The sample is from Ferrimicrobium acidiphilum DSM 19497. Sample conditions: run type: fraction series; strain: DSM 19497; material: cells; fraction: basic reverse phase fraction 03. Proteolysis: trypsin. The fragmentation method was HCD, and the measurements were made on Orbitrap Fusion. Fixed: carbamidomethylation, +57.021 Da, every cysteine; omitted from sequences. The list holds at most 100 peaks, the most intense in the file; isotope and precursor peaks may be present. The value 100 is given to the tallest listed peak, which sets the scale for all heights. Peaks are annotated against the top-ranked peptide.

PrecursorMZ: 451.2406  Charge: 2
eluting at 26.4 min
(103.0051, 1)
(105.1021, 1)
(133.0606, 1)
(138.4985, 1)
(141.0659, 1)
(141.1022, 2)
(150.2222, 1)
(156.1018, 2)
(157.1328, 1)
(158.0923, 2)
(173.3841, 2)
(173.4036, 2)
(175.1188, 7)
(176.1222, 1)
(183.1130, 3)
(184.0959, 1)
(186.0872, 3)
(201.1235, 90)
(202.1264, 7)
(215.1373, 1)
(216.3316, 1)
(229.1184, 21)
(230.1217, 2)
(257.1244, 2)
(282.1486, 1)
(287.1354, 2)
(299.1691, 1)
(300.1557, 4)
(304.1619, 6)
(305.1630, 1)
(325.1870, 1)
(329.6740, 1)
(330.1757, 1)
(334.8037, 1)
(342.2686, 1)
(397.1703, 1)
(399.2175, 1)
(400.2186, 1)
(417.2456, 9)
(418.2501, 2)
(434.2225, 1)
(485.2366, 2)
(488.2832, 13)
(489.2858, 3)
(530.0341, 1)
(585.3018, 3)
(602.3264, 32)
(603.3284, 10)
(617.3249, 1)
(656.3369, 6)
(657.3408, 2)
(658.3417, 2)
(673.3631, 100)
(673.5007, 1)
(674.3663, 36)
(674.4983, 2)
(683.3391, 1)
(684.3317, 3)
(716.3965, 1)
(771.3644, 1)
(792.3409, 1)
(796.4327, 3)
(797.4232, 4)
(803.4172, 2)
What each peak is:
mz,ion
158.0923,y1-NH3
175.1188,y1
176.1222,y1 isotope
186.0872,internal AN
201.1235,a2
202.1264,a2 isotope
229.1184,b2
230.1217,b2 isotope
257.1244,internal ANA
282.1486,b3-H2O
287.1354,y2-NH3
299.1691,internal IAN
300.1557,b3
304.1619,y2
305.1630,y2 isotope
397.1703,b4-NH3
400.2186,y3-NH3
417.2456,y3
418.2501,y3 isotope
485.2366,b5
488.2832,y4
489.2858,y4 isotope
585.3018,y5-NH3
602.3264,y5
603.3284,y5 isotope
656.3369,y6-NH3
657.3408,y6-NH3 isotope
673.3631,y6
674.3663,y6 isotope
Best hit: DIANAIER
P(correct): 99%
PTMs: none; Elemental formula: C37H64N12O14; Precursor mass error: +0.2 ppm; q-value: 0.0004; Protein: Transcription termination factor Rho (rho, A0A0D8FWA6); Organism: Ferrimicrobium acidiphilum; Precursor neutral mass: 900.467 Da